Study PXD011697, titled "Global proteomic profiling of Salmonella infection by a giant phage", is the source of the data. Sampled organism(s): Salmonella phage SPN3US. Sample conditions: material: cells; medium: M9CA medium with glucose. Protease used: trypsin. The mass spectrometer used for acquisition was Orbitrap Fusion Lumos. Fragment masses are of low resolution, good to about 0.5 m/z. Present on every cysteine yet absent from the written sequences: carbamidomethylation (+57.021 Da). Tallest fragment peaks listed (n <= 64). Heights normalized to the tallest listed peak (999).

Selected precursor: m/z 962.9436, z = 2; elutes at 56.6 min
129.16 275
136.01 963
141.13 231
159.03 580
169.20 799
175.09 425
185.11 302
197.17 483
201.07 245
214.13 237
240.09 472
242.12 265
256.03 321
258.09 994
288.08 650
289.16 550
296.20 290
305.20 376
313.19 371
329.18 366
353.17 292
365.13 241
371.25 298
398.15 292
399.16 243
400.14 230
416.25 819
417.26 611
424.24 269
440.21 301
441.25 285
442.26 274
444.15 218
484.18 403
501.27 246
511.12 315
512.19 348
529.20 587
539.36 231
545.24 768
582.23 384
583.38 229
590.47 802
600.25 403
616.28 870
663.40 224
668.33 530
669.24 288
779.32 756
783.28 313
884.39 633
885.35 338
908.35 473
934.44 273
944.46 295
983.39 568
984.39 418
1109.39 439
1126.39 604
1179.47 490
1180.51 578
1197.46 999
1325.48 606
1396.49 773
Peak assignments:
y1+ +R 175.09
y3+ +GG 289.16
y5+ +QQ 545.24
y6+ +A 616.28
y7+ +Y 779.32
y8+ +E 908.35
y9+ +W(diox) 1126.39
y10+ +A 1197.46
y11+ +Q 1325.48
y11++ 663.40
y12+ +A 1396.49
y15++ +EQL 884.39
b2+ +SA 159.03
b3+ +E 288.08
b4+ +Q 416.25
b5+ +L 529.20
b6+ +A 600.25
y2-H2O+ 214.13
b2-H2O+ 141.13
b4-H2O+ 398.15
b5-H2O+ 511.12
b5-NH3+ 512.19
b6-H2O+ 582.23
a5+ 501.27
imm. Y 136.01
Top candidate: SAEQLAQAW(diox)EYAQQGGR
Chance of being right: 90%
Alternative assignments: -
PTMs: dioxidation on W9
Calculated mass: 1923.8711 Da
Matched intensity: 48%
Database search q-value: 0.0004
Measured neutral mass: 1923.873 Da